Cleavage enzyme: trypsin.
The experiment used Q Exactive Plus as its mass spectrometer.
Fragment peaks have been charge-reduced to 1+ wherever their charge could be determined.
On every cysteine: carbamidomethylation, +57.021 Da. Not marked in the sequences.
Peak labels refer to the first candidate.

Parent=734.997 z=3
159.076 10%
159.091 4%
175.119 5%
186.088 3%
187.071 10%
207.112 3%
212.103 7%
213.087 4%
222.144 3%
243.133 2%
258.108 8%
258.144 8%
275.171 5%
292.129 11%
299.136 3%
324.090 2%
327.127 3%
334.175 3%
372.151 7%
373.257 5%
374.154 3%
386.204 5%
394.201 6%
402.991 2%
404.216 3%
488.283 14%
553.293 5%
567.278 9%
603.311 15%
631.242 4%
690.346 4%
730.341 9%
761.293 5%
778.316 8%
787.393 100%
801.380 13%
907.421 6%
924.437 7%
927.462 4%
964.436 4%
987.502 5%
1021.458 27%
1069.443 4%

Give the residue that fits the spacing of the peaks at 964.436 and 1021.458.
That is a gap of 57.022, so it matches glycine (G) (residue mass 57.021).

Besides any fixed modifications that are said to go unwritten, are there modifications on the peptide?
Modifications to report: none.

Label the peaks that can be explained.
275.171 -> y2; 404.216 -> y3; 567.278 -> y4; 730.341 -> y5; 801.380 -> y6; 964.436 -> y7; 1021.458 -> y8; 631.242 -> b5; 778.316 -> b6; 1069.443 -> b8; 258.144 -> y2-NH3; 386.204 -> y3-H2O; 761.293 -> b6-NH3; 292.129 -> internal-GYA; 334.175 -> internal-LGY; 159.091 -> W immonium

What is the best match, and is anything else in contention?
WNNTDFYQLGYAYYEQK
Probability correct: 99%
Runners-up: none in contention

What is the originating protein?
Ancillary SecYEG translocon subunit/Cell division coordinator CpoB TPR domain-containing protein (BKM63_12280, A0A1J7BRK3), residues 277 to 293; it is shared, with other genes numbering 1.

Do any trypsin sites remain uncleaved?
No, none.